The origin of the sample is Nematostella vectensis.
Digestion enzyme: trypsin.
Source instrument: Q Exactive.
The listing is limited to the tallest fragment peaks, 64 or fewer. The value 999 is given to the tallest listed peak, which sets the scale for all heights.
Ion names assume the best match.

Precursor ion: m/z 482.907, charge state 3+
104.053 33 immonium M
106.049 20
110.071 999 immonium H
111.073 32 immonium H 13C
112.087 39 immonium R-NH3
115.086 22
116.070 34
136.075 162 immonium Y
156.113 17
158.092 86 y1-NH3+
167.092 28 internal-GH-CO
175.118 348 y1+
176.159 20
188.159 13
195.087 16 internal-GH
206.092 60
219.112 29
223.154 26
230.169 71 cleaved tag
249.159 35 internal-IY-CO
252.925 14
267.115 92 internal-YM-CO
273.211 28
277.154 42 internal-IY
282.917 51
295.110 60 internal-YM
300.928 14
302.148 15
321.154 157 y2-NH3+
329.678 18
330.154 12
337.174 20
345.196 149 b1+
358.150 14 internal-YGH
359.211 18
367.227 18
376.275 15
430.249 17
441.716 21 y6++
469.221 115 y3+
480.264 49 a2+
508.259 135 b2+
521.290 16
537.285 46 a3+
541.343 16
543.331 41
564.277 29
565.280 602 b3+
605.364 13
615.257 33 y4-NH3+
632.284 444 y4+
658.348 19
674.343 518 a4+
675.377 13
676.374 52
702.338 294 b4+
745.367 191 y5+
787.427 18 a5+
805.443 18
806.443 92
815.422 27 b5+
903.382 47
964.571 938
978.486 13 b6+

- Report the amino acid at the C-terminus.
  Arginine, written R.

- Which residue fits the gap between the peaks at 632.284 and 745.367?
  The gap comes to 113.083. The residue that fits is leucine or isoleucine (L/I), residue mass 113.084.

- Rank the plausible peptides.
  [+229.1629]-DYGHIYMYR
Confidence: 99%

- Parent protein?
  Urocanate hydratase (NEMVEDRAFT_v1g239590, A7RNH9), residues 70 to 78.

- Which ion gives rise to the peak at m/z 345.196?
  It is b1+ at m/z 345.196: the first residue (D), charge 1+.

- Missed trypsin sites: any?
  There are none.

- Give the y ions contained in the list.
  y1, y3, y4, y5 and y6.